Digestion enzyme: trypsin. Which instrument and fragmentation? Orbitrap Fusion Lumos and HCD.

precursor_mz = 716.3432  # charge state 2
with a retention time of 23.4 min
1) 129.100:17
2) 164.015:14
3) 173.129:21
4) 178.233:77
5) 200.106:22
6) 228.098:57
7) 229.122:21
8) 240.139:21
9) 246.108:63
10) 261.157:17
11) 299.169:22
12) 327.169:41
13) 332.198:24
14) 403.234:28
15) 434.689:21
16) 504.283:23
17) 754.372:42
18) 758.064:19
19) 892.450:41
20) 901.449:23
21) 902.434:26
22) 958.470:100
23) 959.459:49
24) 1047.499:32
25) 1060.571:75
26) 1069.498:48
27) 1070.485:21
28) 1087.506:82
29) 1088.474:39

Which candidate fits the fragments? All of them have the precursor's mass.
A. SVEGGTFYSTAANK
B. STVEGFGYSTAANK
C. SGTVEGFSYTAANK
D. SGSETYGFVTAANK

It is C, SGTVEGFSYTAANK. b and y ions with a match: 6 for A, 6 for B, 9 for C and 4 for D.

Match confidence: 99%
Explained peaks: 228.098 = b3-18 | 229.122 = int. VE | 246.108 = b3 | 261.157 = y2 | 327.169 = b4-18 | 332.198 = y3 | 403.234 = y4 | 504.283 = y5 | 754.372 = y7 | 901.449 = y8 | 958.470 = y9 | 1069.498 = y10-18 | 1070.485 = y10-17 | 1087.506 = y10